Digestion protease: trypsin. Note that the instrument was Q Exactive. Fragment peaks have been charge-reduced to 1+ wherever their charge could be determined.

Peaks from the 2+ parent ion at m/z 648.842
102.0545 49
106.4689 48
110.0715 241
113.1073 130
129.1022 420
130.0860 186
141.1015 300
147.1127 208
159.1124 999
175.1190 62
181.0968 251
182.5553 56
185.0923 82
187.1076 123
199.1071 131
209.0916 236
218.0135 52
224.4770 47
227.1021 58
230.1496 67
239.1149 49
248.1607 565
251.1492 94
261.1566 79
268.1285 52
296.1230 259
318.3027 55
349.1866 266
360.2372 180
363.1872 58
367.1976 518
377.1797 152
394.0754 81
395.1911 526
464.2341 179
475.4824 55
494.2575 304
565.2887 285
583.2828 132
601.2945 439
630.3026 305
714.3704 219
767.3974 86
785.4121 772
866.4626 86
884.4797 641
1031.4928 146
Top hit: EPSVVAIHTDTK
Reliability: very strong
Other candidates: -
Mods: none | Chemical formula: C56H93N15O20 | Calculated monoisotopic mass: 1295.6721 Da | Explained intensity: 70% | Bonds covered: 9 of 11 | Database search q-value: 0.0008 | Precursor neutral mass: 1295.669 Da | Residues the ladder does not order: E1-P2, S3-V4
Marked peaks: 159.1124 (int(SV-CO)); 785.4121 (y7+); 884.4797 (y8+); 248.1607 (y2+); 395.1911 (b4-H2O+); 601.2945 (y5+); 129.1022 (y1-H2O+); 494.2575 (b5-H2O+); 296.1230 (b3-H2O+); 110.0715 (immonium H); 209.0916 (b2-H2O+); 714.3704 (y6+); 147.1127 (y1+); 130.0860 (y1-NH3+); 464.2341 (y4+); 583.2828 (y5-H2O+); 199.1071 (a2+); 187.1076 (int(SV)); 251.1492 (int(IH)); 866.4626 (y8-H2O+); 767.3974 (y7-H2O+); 185.0923 (int(PS)); 230.1496 (y2-H2O+); 363.1872 (y3+); 227.1021 (b2+); 102.0545 (a1+); 239.1149 (int(HT))